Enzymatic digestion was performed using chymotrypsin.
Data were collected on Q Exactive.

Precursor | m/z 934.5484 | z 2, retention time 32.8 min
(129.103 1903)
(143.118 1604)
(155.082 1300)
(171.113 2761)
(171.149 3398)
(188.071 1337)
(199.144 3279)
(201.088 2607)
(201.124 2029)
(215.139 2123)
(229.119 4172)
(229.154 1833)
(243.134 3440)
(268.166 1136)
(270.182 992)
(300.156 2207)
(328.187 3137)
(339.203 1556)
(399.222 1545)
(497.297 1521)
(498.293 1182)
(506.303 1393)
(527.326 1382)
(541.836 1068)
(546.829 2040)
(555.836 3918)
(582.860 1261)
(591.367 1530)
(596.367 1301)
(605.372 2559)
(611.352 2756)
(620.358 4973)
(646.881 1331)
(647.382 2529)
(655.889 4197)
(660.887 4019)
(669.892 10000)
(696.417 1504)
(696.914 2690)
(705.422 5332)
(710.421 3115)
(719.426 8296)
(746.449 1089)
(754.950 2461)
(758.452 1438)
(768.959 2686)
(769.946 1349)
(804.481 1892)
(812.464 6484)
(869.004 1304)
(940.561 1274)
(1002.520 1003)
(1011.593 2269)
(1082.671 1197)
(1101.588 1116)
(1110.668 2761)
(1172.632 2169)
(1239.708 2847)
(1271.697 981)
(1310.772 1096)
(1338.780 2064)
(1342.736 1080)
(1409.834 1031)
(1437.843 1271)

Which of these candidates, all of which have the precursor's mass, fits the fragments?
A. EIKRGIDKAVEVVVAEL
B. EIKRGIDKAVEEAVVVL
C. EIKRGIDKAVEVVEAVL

A fits best.

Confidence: high
Peak identities:
m/z 243.134: b2 +EI
m/z 527.326: b4 +KR
m/z 812.464: b7 +GID
m/z 940.561: b8 +K
m/z 1011.593: b9 +A
m/z 506.303: b9(2+)
m/z 1110.668: b10 +V
m/z 555.836: b10(2+)
m/z 1239.708: b11 +E
m/z 620.358: b11(2+)
m/z 1338.780: b12 +V
m/z 669.892: b12(2+)
m/z 1437.843: b13 +V
m/z 719.426: b13(2+)
m/z 768.959: b14(2+) +V
m/z 804.481: b15(2+) +A
m/z 869.004: b16(2+) +E
m/z 497.297: b9-18(2+)
m/z 546.829: b10-18(2+)
m/z 611.352: b11-18(2+)
m/z 660.887: b12-18(2+)
m/z 710.421: b13-18(2+)
m/z 215.139: a2
m/z 1082.671: a10
m/z 143.118: int(GI-28)
m/z 171.113: int(GI)
m/z 171.149: int(VV-28)
m/z 199.144: int(VV)
m/z 201.088: int(AE)
m/z 201.124: int(ID-28)
m/z 229.119: int(ID)
m/z 270.182: int(VVA)
m/z 300.156: int(AVE)
m/z 328.187: int(VEV)
m/z 399.222: int(AVEV)